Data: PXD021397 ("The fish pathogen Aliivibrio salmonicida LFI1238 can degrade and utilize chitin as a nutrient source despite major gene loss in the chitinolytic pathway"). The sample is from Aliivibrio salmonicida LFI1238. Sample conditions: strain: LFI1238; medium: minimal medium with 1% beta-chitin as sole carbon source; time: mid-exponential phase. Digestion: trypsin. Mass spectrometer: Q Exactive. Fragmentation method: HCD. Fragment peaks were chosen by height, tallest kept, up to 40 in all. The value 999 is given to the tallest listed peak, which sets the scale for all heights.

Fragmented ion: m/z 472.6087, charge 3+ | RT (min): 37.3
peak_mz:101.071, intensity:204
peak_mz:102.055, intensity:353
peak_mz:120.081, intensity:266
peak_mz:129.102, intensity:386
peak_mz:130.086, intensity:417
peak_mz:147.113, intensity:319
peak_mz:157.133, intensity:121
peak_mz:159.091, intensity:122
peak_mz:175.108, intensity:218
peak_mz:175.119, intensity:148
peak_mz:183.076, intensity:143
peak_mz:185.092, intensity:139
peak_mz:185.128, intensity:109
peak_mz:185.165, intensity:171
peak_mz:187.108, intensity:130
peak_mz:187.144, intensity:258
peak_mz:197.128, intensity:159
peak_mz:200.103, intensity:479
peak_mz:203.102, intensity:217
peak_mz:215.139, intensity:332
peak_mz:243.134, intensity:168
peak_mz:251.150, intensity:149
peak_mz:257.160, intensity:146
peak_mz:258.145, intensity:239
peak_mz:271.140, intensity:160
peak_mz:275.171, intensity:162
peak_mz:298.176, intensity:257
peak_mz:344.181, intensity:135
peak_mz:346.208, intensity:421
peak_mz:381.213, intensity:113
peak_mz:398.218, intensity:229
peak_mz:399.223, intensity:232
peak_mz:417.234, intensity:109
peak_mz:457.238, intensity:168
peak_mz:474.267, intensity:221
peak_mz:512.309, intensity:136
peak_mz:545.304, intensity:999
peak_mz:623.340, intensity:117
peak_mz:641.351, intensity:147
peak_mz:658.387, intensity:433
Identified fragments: 545.304 [y5] | 200.103 [int AQ] | 658.387 [y6] | 346.208 [y3] | 130.086 [y1-NH3] | 129.102 [y1-H2O] | 102.055 [Imm-E] | 215.139 [int TL] | 147.113 [y1] | 187.144 [int TL-CO] | 298.176 [b3-H2O] | 258.145 [y2-NH3] | 399.223 [b4-H2O] | 474.267 [y4] | 175.108 [a2] | 203.102 [b2] | 101.071 [Imm-Q] | 243.134 [int LE] | 457.238 [y4-NH3] | 275.171 [y2] | 271.140 [int AQA] | 197.128 [int TL-H2O] | 641.351 [b6-H2O] | 257.160 [y2-H2O] | 185.092 [b2-H2O] | 512.309 [b5-H2O] | 344.181 [int TLE] | 157.133 [int IA-CO] | 185.128 [int IA] | 417.234 [b4]
Possible sequences:
  TTLTLEVIAQAQK, probability 99%
Modified residues: none
Theoretical neutral mass: 1414.8031 Da
Mass error: +0.8 ppm
Intensity explained: 83%
Bonds covered: 8 of 12
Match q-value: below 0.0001
From protein: Protein RecA (recA, B6ENH8)
Protein positions: 72-84
Organism: Aliivibrio salmonicida
Observed mass: 1414.804 Da
Residues the ladder does not order: L3-T4, L5-V7